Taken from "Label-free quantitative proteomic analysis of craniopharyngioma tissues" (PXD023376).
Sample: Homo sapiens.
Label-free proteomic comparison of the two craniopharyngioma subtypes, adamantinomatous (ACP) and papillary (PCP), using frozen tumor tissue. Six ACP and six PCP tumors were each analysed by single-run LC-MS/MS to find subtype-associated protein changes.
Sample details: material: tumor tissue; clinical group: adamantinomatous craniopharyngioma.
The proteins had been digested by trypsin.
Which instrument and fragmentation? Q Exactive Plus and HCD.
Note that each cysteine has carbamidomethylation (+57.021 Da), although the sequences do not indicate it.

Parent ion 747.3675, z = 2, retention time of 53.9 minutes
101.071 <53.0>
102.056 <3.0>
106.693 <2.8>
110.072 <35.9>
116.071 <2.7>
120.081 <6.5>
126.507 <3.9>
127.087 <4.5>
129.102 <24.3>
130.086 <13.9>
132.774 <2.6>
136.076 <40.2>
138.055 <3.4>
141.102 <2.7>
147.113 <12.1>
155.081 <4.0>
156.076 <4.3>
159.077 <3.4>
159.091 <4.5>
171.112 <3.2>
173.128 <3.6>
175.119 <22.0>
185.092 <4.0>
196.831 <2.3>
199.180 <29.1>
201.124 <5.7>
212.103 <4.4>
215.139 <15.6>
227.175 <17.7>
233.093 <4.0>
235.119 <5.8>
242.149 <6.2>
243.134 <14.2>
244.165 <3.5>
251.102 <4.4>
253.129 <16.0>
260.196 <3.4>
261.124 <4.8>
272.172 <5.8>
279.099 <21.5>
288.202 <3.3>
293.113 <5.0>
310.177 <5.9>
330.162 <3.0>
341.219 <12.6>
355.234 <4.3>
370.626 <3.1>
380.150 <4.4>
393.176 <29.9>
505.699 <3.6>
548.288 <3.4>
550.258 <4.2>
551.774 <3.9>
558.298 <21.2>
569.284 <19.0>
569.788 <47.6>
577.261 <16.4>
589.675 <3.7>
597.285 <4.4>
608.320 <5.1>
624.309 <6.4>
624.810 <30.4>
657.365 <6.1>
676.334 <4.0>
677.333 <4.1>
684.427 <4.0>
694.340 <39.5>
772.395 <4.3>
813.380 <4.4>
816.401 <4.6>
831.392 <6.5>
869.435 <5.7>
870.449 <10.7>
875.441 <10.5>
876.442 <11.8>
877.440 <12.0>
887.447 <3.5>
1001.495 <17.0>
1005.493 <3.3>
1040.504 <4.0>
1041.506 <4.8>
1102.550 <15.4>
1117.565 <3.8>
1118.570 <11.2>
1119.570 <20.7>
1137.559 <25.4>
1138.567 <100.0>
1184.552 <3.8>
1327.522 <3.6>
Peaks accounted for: 102.056 immonium E, 110.072 immonium H, 129.102 y1-H2O, 130.086 y1-NH3, 136.076 immonium Y, 147.113 y1, 251.102 a2, 279.099 b2, 310.177 y2, 330.162 internal DIT, 550.258 b5, 551.774 y10^2, 597.285 y5, 608.320 y11^2, 676.334 y6-H2O, 694.340 y6, 813.380 y7-H2O, 831.392 y7, 1001.495 y9, 1102.550 y10, 1184.552 b11
Proposed sequence: YDITGLHPGTEYK - 99%
Modified residues: none
Elemental formula: C68H100N16O22
Bond coverage: 9 of 12
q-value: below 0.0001
Source protein: Tenascin-N (TNN, Q9UQP3)
Protein positions: 408-420
Order not fixed by the main ion series: Y1-D2, G9-E11